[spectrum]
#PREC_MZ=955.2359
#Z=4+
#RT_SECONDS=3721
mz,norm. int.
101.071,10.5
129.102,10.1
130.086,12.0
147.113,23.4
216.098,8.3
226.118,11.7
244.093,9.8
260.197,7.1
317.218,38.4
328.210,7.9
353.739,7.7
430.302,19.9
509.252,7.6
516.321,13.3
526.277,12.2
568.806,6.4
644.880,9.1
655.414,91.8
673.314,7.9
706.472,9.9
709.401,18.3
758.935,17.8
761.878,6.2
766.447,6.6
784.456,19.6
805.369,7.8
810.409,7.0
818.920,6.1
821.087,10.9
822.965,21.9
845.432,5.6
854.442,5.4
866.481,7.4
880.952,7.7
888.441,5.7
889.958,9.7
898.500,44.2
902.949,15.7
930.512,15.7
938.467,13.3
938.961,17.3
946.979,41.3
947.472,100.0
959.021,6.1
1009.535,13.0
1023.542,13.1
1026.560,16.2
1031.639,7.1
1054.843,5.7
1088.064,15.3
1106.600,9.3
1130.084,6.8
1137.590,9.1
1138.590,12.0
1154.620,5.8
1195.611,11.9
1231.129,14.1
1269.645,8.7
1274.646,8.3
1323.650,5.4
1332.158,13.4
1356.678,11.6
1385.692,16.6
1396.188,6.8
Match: KRKPPVPLDWAEVQSQGEETNASDQQNEPQLGLK selected as M+1 (prob. 90%)
PTMs: none
Share of listed intensity explained: 69%
Backbone bonds with an ion: 24 of 33
Protein: SUMO-activating enzyme subunit 2 (UBA2, Q9UBT2)
Neutral mass: 3816.914 Da (M+1 peak)
Peak assignments: imm Q = 101.071, y1-H2O = 129.102, y1-NH3 = 130.086, y1 = 147.113, int. QS = 216.098, int. PQ = 226.118, int. DQ = 244.093, y2 = 260.197, y3 = 317.218, y6^2 = 328.210, b6^2 = 353.739, y4 = 430.302, b9^2 = 516.321, y10-H2O^2 = 568.806, b11^2 = 644.880, y6 = 655.414, b6 = 706.472, b12^2 = 709.401, b13^2 = 758.935, y7-H2O = 766.447, y7 = 784.456, b22^3 = 821.087, b14^2 = 822.965, b15^2 = 866.481, b24^3 = 888.441, y8 = 898.500, b16^2 = 930.512, b17^2 = 959.021, y9-NH3 = 1009.535, b18^2 = 1023.542, y9 = 1026.560, b9 = 1031.639, b28^3 = 1054.843, b19^2 = 1088.064, b20-NH3^2 = 1130.084, y10-NH3 = 1137.590, b20^2 = 1138.590, y10 = 1154.620, b21^2 = 1195.611, b22^2 = 1231.129, y11 = 1269.645, b23^2 = 1274.646, b24-NH3^2 = 1323.650, b24^2 = 1332.158, y12 = 1356.678, b25^2 = 1396.188

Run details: organism=Homo sapiens. Conditions of this sample: material: bladder tissue; method: LC-MS/MS, Q Exactive HF. Proteins were proteolysed with trypsin. Dissociation method: HCD.